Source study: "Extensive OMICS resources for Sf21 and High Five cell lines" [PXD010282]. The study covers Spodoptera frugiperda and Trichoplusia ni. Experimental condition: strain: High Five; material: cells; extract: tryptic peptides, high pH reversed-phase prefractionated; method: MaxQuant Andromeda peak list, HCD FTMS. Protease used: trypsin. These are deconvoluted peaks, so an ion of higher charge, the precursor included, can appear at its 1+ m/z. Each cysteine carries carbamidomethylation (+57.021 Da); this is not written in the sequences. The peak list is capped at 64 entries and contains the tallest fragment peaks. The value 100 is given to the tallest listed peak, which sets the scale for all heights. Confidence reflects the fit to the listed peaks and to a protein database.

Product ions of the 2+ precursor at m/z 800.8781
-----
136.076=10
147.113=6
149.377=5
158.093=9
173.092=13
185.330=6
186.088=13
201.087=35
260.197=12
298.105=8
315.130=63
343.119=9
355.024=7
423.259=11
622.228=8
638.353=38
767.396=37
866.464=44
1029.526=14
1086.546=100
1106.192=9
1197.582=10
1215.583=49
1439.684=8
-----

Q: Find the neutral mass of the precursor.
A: 1599.742 Da, calculated as (m/z − 1.00728) × 2.

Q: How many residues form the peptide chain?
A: It contains 15 residues.

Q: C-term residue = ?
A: Lysine [K].

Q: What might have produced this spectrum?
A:
- AENAEGYVEGSAYLK (99%)

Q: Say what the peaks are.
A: y1 at 147.11 | y2 at 260.20 | y3 at 423.26 | y6 at 638.35 | y7 at 767.40 | y8 at 866.46 | y9 at 1029.53 | y10 at 1086.55 | y11 at 1215.58 | b2 at 201.09 | b3 at 315.13 | y11-H2O at 1197.58 | b3-NH3 at 298.11 | a2 at 173.09 | NA-CO internal at 158.09 | NA internal at 186.09 | imm. Y at 136.08